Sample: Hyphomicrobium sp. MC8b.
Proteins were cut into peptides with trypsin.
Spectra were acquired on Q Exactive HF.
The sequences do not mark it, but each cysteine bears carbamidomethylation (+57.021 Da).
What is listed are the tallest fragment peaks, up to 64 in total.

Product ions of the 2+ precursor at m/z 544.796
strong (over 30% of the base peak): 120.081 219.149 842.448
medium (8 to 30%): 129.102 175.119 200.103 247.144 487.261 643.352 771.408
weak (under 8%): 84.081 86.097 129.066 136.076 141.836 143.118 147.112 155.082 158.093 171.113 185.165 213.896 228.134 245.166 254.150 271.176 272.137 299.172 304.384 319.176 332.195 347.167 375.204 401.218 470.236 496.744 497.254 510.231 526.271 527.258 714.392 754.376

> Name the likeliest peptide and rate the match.
FVAGAVGPTNR (prob. 0.99)

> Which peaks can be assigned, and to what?
120.081 is immonium F | 129.066 is internal AG | 143.118 is internal VA-CO | 155.082 is internal GP | 158.093 is y1-NH3+ | 171.113 is internal VA | 175.119 is y1+ | 200.103 is internal AGA | 219.149 is a2+ | 228.134 is internal VAG | 247.144 is b2+ | 254.150 is internal VGP | 272.137 is y2-NH3+ | 299.172 is internal VAGA | 375.204 is b4+ | 470.236 is y4-NH3+ | 487.261 is y4+ | 526.271 is y5-H2O+ | 527.258 is y5-NH3+ | 643.352 is y6+ | 714.392 is y7+ | 754.376 is y8-NH3+ | 771.408 is y8+ | 842.448 is y9+

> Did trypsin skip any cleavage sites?
Missed sites: 0.

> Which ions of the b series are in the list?
b2 and b4.